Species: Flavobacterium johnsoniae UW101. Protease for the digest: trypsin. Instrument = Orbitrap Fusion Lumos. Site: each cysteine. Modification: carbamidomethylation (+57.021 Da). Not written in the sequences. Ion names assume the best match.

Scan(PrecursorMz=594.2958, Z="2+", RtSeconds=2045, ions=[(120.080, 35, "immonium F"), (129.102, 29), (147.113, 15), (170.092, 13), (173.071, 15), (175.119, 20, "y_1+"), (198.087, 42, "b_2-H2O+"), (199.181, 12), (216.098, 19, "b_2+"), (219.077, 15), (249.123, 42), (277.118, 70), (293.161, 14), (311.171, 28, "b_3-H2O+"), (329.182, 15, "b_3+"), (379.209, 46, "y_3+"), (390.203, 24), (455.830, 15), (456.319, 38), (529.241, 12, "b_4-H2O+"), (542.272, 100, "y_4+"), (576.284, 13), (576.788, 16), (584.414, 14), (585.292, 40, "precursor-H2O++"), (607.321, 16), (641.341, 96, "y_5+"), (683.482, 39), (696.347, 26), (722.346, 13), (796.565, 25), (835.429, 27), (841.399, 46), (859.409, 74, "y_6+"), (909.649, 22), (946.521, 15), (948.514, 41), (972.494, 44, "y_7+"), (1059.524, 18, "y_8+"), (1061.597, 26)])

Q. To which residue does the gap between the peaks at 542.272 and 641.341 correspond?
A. They sit 99.069 apart, and that matches valine (V) (residue mass 99.068).

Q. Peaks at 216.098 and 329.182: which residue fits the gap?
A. The gap comes to 113.084. The residue that fits is leucine or isoleucine (L/I), residue mass 113.084.

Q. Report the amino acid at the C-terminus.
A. The residue is arginine (R).

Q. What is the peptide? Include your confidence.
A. QSIW[Dioxidation]VYGFR
Reliability: strong

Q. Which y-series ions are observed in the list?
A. y1, y3, y4, y5, y6, y7 and y8.

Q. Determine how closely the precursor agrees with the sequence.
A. The calculated m/z equals 594.2958; accordingly, the error equals -0.1 ppm.

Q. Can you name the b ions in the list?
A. b2 and b3.

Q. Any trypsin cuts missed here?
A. No site was missed.